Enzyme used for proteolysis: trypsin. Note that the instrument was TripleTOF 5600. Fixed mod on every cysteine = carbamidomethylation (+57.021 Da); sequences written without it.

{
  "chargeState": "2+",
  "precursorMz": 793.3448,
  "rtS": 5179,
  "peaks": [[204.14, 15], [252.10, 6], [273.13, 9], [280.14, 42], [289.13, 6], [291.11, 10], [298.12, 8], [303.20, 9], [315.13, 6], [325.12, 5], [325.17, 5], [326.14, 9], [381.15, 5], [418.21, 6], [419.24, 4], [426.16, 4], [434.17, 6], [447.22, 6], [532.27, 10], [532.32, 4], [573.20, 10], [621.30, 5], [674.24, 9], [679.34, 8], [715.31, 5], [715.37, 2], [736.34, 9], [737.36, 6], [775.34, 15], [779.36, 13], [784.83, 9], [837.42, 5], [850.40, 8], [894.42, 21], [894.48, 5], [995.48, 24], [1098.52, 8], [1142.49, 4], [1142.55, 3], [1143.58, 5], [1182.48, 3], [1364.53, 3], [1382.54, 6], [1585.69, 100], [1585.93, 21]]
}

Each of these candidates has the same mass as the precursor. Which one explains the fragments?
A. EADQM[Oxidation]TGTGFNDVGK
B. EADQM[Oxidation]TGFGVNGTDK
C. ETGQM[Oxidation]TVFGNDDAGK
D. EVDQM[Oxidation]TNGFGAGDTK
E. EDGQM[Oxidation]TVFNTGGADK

Option: A; peptide: EADQM[Oxidation]TGTGFNDVGK. Matched b and y fragment ions: 8 for A, 3 for B, 2 for C, 0 for D and 1 for E.

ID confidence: 99%
Annotation: 1585.69 p+; 995.48 y(10)+; 894.42 y(9)+; 204.14 y(2)+; 532.27 y(5)+; 573.20 b(5)-H2O+; 303.20 y(3)+; 674.24 b(6)-H2O+; 784.83 p-NH3++; 679.34 y(6)+; 434.17 int(QM[Oxidation]TG); 1382.54 b(13)+; 837.42 y(8)+; 426.16 b(4)-H2O+; 1364.53 b(13)-H2O+